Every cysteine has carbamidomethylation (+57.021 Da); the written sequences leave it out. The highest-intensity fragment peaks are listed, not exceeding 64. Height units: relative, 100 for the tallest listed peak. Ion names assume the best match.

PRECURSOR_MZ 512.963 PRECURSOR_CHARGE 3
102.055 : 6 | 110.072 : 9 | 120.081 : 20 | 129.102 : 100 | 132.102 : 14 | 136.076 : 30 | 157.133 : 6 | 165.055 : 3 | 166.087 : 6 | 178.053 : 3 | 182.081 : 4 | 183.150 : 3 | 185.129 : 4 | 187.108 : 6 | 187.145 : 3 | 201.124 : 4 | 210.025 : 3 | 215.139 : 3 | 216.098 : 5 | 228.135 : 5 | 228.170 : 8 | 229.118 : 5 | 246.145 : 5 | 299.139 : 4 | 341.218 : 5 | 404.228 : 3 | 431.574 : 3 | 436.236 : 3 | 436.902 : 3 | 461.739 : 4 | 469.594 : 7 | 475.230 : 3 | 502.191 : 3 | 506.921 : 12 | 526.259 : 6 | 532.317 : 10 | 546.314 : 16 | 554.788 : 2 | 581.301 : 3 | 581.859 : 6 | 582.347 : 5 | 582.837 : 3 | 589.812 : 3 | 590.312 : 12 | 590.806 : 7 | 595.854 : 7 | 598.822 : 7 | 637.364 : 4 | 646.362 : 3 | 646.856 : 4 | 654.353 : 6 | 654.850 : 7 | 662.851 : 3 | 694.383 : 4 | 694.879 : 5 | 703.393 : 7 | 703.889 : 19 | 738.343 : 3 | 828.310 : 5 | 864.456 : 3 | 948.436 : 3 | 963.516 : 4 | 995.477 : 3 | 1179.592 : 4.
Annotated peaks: 132.102 -> y1 +L, 246.145 -> y2 +N, 228.170 -> b2 +VK, 546.314 -> b10++, 595.854 -> b11++ +V, 703.393 -> b13++ +TN, 228.135 -> y2-H2O, 229.118 -> y2-NH3, 738.343 -> y7-NH3, 554.788 -> y10-NH3++, 637.364 -> b12-H2O++, 694.383 -> b13-H2O++, 694.879 -> b13-NH3++, 102.055 -> Imm-E, 110.072 -> Imm-H
ID: VKAIKELGDHVTNL (strong, 90%)
Elemental formula: C68H117N19O21
Calculated mass: 1535.8671 Da
Bonds covered: 5 of 13
Precursor neutral mass: 1535.867 Da

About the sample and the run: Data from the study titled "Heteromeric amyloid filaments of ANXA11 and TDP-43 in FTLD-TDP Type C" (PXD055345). The biological material was derived from Homo sapiens. Conditions of this sample: material: prefrontal cortex, sarkosyl-insoluble filament extract; clinical group: FTLD-TDP type C; extract: sarkosyl-insoluble, chymotrypsin digest; fraction: 1. Proteins were proteolysed with chymotrypsin. MS/MS on Q Exactive Plus, fragmentation by HCD.